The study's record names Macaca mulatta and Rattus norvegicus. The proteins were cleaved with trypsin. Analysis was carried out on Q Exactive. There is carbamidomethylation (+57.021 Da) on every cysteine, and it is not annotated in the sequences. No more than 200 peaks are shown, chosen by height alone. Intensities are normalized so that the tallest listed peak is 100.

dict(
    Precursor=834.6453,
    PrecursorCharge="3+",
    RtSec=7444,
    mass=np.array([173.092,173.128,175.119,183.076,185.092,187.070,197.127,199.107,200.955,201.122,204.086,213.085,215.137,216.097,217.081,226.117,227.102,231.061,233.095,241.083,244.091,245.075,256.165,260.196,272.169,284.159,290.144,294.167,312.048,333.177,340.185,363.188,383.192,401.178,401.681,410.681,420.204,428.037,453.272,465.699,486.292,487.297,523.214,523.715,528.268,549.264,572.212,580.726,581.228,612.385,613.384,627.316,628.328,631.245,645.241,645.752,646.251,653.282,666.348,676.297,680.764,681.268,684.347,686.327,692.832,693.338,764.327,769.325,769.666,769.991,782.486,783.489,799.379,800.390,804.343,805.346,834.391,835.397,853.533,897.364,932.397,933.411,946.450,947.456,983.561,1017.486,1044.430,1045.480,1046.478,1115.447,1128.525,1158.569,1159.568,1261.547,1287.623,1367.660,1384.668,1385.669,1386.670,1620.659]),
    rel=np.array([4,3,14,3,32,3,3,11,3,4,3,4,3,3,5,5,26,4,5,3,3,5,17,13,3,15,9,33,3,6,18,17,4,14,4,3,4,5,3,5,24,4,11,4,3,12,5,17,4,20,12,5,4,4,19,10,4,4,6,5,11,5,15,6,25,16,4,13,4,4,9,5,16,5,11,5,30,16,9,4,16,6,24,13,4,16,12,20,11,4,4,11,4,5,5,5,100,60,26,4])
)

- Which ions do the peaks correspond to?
  y(2) = 260.20 | b(2) = 294.17 | internal-PEL = 340.19 | b(3)-H3PO4 = 363.19 | b(6)-H3PO4++ = 401.18 | b(6)-H3PO4++ M+1 = 401.68 | b(7)-H3PO4++ = 465.70 | y(4) = 486.29 | y(4) M+1 = 487.30 | b(8)-H3PO4++ = 523.21 | b(8)-H3PO4++ M+1 = 523.72 | b(4)-H3PO4 = 549.26 | b(8)++ = 572.21 | b(9)-H3PO4++ = 580.73 | b(9)-H3PO4++ M+1 = 581.23 | b(10)-H3PO4++ = 645.24 | y(5) = 653.28 | b(11)-H3PO4++ = 680.76 | b(11)-H3PO4++ M+1 = 681.27 | y(6)-H3PO4 = 684.35 | b(5)-H3PO4 = 686.33 | y(6)-H2O = 764.33 | y(7)-H3PO4 = 799.38 | y(7) = 897.36 | y(8)-H3PO4 = 946.45 | y(8)-H3PO4 M+1 = 947.46 | y(9)-H3PO4 = 1017.49 | y(8) = 1044.43 | y(9) = 1115.45 | y(11)-H3PO4 = 1261.55 | y(14)-H3PO4 = 1620.66

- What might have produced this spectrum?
  #1 RHS[Phospho]WHDEDDEAFDES[Phospho]PELK - 99%

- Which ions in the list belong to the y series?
  y2, y4, y5, y7, y8 and y9.

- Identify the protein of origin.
  Protein piccolo (PCLO, F7HKA9, Macaca mulatta), residues 1604 to 1622; number of other genes with the same peptide: 1.

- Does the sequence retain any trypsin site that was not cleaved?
  The peptide has 1, after R1.